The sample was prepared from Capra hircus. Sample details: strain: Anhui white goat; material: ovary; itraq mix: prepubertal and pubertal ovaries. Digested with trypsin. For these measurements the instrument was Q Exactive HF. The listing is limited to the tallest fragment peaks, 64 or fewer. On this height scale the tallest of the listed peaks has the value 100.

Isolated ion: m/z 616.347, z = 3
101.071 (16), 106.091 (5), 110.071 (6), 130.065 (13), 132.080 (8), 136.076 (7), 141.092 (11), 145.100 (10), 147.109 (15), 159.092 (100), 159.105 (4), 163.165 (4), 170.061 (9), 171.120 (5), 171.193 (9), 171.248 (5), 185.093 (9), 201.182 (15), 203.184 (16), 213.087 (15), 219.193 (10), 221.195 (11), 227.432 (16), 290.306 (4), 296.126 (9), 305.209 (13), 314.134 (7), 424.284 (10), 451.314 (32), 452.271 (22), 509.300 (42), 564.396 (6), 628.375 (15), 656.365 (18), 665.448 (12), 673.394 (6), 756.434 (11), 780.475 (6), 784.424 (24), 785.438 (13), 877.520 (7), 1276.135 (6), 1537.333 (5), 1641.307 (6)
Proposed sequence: [+304.2054]-FGFQWPDTLK[+304.2054]
Confidence in the match: near certain, 99%
Modifications: an iTRAQ 8-plex tag on the N-terminus and an iTRAQ 8-plex tag on K10
Molecular formula: C75[13C]14H131N19[15N]2O21
Matched intensity: 61%
Bonds covered: 9 of 9
Order not fixed by the main ion series: none
Peaks accounted for: 101.07 is imm. Q; 159.09 is imm. W; 185.09 is internal-PD-CO; 213.09 is internal-PD; 305.21 is intact tag; 314.13 is internal-PDT; 424.28 is a1; 451.31 is y1; 452.27 is b1; 509.30 is b2; 564.40 is y2; 628.38 is a3; 656.37 is b3; 665.45 is y3; 756.43 is a4; 780.48 is y4; 784.42 is b4; 877.52 is y5